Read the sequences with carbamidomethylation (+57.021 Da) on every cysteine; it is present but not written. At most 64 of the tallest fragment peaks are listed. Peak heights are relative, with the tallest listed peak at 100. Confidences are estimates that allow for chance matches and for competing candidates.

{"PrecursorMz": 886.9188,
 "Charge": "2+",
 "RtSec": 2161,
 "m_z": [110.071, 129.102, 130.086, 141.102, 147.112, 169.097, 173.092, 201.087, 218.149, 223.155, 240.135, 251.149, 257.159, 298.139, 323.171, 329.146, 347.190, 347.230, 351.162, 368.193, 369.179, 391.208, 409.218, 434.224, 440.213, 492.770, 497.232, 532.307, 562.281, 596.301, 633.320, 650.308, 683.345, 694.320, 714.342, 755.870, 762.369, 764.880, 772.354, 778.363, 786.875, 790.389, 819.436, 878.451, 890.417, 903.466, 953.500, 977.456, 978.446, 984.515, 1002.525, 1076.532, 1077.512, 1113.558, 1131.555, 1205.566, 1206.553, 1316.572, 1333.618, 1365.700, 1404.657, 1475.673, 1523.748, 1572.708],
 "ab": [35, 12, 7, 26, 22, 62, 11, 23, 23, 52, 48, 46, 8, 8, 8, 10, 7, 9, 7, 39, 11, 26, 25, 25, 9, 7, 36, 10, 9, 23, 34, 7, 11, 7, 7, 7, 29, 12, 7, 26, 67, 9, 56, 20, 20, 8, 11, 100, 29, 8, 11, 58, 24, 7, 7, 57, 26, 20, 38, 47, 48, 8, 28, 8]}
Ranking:
- AEPAAQEVSQEAQSEAK: very strong, 99%
PTMs: none
Theoretical neutral mass: 1771.8224 Da
Explained intensity: 62%
Bond coverage: 15 of 16
Order not shown by the fragments: A1-E2
Annotated peaks: 129.102 = y1-H2O, 130.086 = y1-NH3, 141.102 = int PA-CO, 147.112 = y1, 169.097 = int PA, 173.092 = a2, 201.087 = b2, 218.149 = y2, 240.135 = int PAA, 298.139 = b3, 329.146 = int AQE, 347.190 = y3, 351.162 = b4-H2O, 368.193 = int PAAQ, 369.179 = b4, 434.224 = y4, 440.213 = b5, 497.232 = int PAAQE, 562.281 = y5, 596.301 = int PAAQEV, 633.320 = y6, 694.320 = y13-NH3++, 762.369 = y7, 778.363 = b8-H2O, 786.875 = y15++, 890.417 = y8, 977.456 = y9, 1076.532 = y10, 1205.566 = y11, 1316.572 = y12-NH3, 1333.618 = y12, 1404.657 = y13, 1475.673 = y14
Probable co-eluting peptide: HIGTPHEVLEEGQTVK, 2+, precursor 887.46. Ions: 251.149 = b2, 347.230 = y3, 409.218 = b4, 532.307 = y5, 790.389 = y7, 1365.700 = y12

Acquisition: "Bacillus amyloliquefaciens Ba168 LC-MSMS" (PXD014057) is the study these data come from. Sampled organism(s): Bacillus amyloliquefaciens. Culture supernatant proteins precipitated with ammonium sulfate, FASP digestion with trypsin, C18 desalting; nanoLC-MS/MS on C18 (60 min gradient) with Q Exactive, positive mode, data-dependent top10 HCD. Sample conditions: strain: Ba168 (CGMCC 6462); material: culture supernatant proteins; medium: inorganic nitrogen medium (glucose, ammonium sulfate); time: 72 h; extract: ammonium sulfate precipitate, tryptic digest. Cleaved with trypsin. Which instrument? Q Exactive.